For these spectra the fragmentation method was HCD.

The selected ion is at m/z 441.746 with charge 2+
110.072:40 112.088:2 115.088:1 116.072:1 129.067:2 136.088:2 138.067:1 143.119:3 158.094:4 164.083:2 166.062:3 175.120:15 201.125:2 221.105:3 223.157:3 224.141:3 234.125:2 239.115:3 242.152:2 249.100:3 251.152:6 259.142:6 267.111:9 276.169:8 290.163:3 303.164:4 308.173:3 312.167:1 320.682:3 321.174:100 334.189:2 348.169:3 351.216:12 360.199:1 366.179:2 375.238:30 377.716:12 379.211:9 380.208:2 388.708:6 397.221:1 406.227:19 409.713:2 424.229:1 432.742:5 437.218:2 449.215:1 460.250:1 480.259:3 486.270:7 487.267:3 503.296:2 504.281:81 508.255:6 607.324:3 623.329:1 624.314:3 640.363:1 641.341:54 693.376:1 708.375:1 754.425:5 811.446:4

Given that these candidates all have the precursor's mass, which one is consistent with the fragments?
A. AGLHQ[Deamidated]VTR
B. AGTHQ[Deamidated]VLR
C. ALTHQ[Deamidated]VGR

A (AGLHQ[Deamidated]VTR).

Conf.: 99%
Annotated peaks:
110.072  Imm-H
112.088  Imm-R-NH3
129.067  b2
158.094  y1-NH3
175.120  y1
201.125  int. VT
223.157  int. LH-CO
224.141  b3-H2O
239.115  int. HQ[Deamidated]-CO
242.152  b3
251.152  int. LH
259.142  y2-NH3
267.111  int. HQ[Deamidated]
276.169  y2
308.173  int. GLH
312.167  y5-H2O 2+
321.174  y5 2+
351.216  a4
366.179  int. HQ[Deamidated]V
375.238  y3
377.716  y6 2+
379.211  b4
397.221  y7-H2O 2+
406.227  y7 2+
432.742  parent-H2O 2+
437.218  int. GLHQ[Deamidated]
480.259  a5
486.270  y4-H2O
504.281  y4
508.255  b5
607.324  b6
623.329  y5-H2O
624.314  y5-NH3
641.341  y5
708.375  b7
754.425  y6
811.446  y7